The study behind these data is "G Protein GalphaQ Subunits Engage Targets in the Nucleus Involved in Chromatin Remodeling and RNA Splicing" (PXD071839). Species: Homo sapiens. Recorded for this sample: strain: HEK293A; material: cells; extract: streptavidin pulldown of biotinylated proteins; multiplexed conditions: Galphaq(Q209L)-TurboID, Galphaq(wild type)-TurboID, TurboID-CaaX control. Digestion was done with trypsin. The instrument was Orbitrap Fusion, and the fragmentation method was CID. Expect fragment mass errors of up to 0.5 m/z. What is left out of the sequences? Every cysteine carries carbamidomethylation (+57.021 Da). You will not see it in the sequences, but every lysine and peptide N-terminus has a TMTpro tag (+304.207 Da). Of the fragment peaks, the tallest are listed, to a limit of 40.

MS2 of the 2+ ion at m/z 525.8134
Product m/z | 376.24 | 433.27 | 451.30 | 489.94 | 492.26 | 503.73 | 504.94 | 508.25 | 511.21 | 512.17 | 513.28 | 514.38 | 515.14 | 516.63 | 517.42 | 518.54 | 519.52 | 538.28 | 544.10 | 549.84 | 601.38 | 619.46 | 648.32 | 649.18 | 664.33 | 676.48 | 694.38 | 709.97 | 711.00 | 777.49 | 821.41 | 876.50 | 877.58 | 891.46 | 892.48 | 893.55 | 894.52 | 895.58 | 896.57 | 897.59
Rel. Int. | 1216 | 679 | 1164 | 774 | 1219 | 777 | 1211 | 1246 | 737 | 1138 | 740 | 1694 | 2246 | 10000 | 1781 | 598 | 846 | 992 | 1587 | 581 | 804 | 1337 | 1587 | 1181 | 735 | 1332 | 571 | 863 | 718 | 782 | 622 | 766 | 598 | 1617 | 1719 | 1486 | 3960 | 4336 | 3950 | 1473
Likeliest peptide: QVSGTVR
ID confidence: 0.98
Not ruled out: none close
Calculated mass: 1049.6154 Da | Matched intensity: 30% | Bonds covered: 6 of 6 | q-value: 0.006 | Neutral mass: 1049.612 Da
Peak assignments: [(433.27, "b1"), (514.38, "b2-H2O"), (516.63, "precursor-H2O++"), (519.52, "y5"), (601.38, "b3-H2O or y6-NH3"), (619.46, "b3"), (676.48, "b4"), (777.49, "b5"), (876.50, "b6")]